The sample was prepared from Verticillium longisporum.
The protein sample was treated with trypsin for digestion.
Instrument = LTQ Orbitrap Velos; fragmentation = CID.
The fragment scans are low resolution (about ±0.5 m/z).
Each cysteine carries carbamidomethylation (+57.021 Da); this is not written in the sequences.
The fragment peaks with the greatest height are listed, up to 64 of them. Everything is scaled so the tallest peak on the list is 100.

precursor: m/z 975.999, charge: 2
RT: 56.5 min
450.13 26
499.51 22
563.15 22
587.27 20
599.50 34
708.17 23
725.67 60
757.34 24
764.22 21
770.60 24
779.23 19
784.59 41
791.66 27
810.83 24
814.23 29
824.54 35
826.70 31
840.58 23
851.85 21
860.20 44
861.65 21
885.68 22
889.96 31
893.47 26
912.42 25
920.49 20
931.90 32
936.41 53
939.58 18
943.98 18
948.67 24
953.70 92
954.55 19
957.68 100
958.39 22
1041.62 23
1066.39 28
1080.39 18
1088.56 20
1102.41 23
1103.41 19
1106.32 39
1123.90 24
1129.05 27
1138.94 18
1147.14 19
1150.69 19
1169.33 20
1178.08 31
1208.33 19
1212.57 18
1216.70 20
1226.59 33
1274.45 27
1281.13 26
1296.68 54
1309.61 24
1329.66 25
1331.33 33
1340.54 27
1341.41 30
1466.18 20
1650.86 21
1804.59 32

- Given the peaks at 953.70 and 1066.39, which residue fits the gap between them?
  The difference is 112.69, which corresponds to leucine or isoleucine (L/I), residue mass 113.08.

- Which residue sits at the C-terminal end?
  K, lysine.

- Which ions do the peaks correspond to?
  y6+ (725.67); y7+ (824.54); y8+ (953.70); y9+ (1066.39); y11+ (1296.68); y14++ (826.70); b7+ (784.59); b8+ (885.68); b11+ (1226.59); y10-NH3+ (1150.69); y8+ iso1 (954.55)

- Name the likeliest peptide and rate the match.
  IGEILEETLEVDQTYAK (confident)

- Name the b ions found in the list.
  b7, b8 and b11.

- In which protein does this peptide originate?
  Major facilitator superfamily (MFS) profile domain-containing protein (BN1708_012037, A0A0G4L5Q2), residues 1134 to 1150 (shared; other genes: 1).

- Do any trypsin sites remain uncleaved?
  It has none.

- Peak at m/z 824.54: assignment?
  m/z 824.54 is labelled y7+, which refers to the last 7 residues (VDQTYAK), charge 1+.